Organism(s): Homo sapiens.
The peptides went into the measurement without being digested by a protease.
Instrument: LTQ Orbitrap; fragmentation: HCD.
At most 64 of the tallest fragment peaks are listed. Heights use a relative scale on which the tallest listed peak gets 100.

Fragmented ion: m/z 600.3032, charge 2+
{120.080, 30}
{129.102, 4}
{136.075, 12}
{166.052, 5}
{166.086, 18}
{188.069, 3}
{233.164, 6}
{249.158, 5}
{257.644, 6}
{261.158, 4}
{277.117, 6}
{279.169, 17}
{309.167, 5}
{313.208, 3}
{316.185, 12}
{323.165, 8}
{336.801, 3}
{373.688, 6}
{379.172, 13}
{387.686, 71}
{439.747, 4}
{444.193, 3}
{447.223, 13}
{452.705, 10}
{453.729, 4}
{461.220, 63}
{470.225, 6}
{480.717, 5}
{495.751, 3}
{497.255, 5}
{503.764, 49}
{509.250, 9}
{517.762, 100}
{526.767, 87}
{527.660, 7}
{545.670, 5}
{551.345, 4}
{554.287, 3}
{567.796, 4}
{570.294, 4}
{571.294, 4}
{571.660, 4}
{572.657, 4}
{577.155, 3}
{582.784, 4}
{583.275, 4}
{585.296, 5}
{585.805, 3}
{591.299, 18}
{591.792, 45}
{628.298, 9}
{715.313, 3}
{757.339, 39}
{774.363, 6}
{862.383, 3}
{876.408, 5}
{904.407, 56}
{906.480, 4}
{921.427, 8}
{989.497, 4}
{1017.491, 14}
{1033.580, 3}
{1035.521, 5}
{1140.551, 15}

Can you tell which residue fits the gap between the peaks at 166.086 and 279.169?
The distance between the peaks is 113.083, which fits the residue mass of leucine or isoleucine (L/I), 113.084.

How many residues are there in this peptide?
9 amino acid residues.

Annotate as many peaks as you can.
y1 at 166.086 | y2 at 279.169 | b2 at 313.208 | b4 2+ at 257.644 | b5 2+ at 323.165 | b6 at 774.363 | b6 2+ at 387.686 | b7 at 921.427 | b7 2+ at 461.220 | b8 2+ at 517.762 | y2-H2O at 261.158 | b4-NH3 at 497.255 | b5-NH3 at 628.298 | b6-NH3 at 757.339 | b6-NH3 2+ at 379.172 | b7-NH3 at 904.407 | b7-NH3 2+ at 452.705 | b8-NH3 at 1017.491 | b8-NH3 2+ at 509.250 | prec-H2O 2+ at 591.299 | prec-NH3 2+ at 591.792 | int EF at 277.117 | immonium F at 120.080

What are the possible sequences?
1) RRSNMEFLF, 99%

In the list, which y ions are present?
y1 and y2.

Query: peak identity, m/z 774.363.
The annotation at m/z 774.363 is b6, which stands for the first 6 residues (RRSNME), charge 1+.